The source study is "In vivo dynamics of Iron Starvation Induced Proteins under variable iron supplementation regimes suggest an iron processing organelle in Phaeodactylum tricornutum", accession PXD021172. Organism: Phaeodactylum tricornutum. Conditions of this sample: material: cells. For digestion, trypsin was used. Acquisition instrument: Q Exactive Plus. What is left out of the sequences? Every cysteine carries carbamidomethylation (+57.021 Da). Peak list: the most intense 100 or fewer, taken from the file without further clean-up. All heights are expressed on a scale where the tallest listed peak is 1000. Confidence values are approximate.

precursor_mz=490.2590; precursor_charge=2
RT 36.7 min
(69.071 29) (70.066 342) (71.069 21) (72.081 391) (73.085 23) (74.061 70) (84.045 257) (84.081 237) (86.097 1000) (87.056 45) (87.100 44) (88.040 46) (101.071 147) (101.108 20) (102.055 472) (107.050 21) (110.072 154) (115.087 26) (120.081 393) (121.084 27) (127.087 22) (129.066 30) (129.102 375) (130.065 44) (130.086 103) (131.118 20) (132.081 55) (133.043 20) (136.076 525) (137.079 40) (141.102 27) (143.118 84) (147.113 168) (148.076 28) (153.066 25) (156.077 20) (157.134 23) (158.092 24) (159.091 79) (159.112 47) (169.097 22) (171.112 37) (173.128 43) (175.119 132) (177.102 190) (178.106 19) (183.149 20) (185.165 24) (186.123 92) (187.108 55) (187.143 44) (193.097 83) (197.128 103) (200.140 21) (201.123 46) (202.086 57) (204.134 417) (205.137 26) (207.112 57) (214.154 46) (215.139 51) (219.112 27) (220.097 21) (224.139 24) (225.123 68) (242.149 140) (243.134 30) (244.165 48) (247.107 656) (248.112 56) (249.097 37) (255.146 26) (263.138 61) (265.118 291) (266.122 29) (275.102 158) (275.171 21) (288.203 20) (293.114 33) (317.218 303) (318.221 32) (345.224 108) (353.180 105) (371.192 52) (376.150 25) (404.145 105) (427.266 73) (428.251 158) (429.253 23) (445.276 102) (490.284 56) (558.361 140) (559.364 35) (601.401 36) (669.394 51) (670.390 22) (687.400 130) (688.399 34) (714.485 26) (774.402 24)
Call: EYELQLGK (confidence 0.99)
Modifications: none; Error: +1.3 ppm; Bonds covered: 6 of 7; Protein: TNase-like domain-containing protein (PHATRDRAFT_50440, B7GE46); Taxon: Phaeodactylum tricornutum
Fragment annotation: 147.113 y1+, 204.134 y2+, 317.218 y3+, 445.276 y4+, 558.361 y5+, 687.400 y6+, 293.114 b2+, 129.102 y1-H2O+, 130.086 y1-NH3+, 186.123 y2-H2O+, 187.108 y2-NH3+, 427.266 y4-H2O+, 428.251 y4-NH3+, 669.394 y6-H2O+, 275.102 b2-H2O+, 404.145 b3-H2O+, 102.055 a1+, 265.118 a2+, 143.118 internal-LG-CO, 171.112 internal-LG, 214.154 internal-LQ-CO, 215.139 internal-EL-CO, 225.123 internal-EL-H2O, 242.149 internal-LQ, 243.134 internal-EL, 353.180 internal-ELQ-H2O, 371.192 internal-ELQ, 84.045 imm E-H2O, 84.081 imm K-NH3, 86.097 imm L/I, 101.071 imm Q, 101.108 imm K, 136.076 imm Y, 87.100 imm L/I 13C, 137.079 imm Y 13C, 205.137 y2+ 13C, 266.122 a2+ 13C, 318.221 y3+ 13C, 429.253 y4-NH3+ 13C, 559.364 y5+ 13C, 688.399 y6+ 13C